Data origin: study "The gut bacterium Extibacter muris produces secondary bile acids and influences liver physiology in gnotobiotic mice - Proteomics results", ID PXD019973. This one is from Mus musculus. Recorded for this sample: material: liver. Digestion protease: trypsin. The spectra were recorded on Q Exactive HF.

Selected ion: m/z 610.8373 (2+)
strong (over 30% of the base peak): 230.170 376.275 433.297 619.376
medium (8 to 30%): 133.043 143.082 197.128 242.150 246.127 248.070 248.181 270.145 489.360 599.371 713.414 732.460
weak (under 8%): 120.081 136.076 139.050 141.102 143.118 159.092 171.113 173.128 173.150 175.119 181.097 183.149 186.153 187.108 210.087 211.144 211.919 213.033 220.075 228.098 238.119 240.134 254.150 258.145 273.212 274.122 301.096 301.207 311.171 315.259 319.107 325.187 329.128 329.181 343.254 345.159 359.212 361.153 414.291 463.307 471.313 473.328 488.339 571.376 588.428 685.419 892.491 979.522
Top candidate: AAVSC[Carbamidomethyl]LWGK[TMT6plex]
Confidence: confident, 99%
Close rivals: none close
Modified residues: carbamidomethylation on C5 and a TMT 6/10/11-plex tag on K9
Formula: C52[13C]4H90N13[15N]O14S
Theoretical neutral mass: 1219.6586 Da
Precursor mass error: +1.2 ppm
Explained intensity: 65%
Bond coverage: 7 of 8
Residues the ladder does not order: none
Peak assignments: 433.30: y2; 230.17: tag ion; 619.38: y3; 376.28: y1; 248.07: internal SC[Carbamidomethyl]; 732.46: y4; 143.08: b2; 246.13: internal C[Carbamidomethyl]L-28; 242.15: b3; 133.04: imm(C(cam)); 187.11: internal VS; 159.09: imm(W); 274.12: internal C[Carbamidomethyl]L; 979.52: y6; 892.49: y5; 171.11: internal AV; 361.15: internal SC[Carbamidomethyl]L; 220.08: internal SC[Carbamidomethyl]-28; 240.13: internal AVS-18; 329.18: b4; 258.15: internal AVS; 143.12: internal AV-28; 311.17: b4-18